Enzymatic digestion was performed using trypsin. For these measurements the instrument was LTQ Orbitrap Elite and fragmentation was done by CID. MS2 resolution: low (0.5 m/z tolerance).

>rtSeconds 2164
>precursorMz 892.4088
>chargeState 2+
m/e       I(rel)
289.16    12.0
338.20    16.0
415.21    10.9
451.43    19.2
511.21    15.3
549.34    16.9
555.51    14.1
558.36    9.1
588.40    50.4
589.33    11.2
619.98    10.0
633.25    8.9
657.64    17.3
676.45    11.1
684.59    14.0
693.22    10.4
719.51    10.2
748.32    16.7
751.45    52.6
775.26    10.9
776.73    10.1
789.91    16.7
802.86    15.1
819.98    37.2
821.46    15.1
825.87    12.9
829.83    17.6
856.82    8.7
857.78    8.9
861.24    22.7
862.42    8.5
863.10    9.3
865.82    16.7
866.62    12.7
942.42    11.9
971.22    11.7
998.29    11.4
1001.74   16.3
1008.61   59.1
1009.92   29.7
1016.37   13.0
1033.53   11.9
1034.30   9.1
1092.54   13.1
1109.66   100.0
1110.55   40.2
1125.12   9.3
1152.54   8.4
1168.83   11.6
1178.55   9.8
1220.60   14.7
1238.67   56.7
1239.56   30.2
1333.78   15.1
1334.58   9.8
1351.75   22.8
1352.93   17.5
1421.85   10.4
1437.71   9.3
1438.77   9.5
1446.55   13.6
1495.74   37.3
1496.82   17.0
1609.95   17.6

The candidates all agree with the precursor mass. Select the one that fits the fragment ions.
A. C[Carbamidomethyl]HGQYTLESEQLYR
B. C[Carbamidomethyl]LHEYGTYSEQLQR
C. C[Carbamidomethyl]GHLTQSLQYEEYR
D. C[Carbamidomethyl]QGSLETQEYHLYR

C[Carbamidomethyl]QGSLETQEYHLYR, labeled D.

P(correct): 99%
Labelled peaks: y2 (338.20), y3 (451.43), y4 (588.40), y5 (751.45), y7 (1008.61), y8 (1109.66), y8++ (555.51), y9 (1238.67), y9++ (619.98), y10 (1351.75), y10++ (676.45), y11 (1438.77), y12 (1495.74), b2 (289.16), b9 (1033.53), y10-H2O (1333.78), b4-H2O (415.21), b10-H2O (1178.55), y4 isotope (589.33), y8 isotope (1110.55), y9 isotope (1239.56), y10-H2O isotope (1334.58), y10 isotope (1352.93), y12 isotope (1496.82)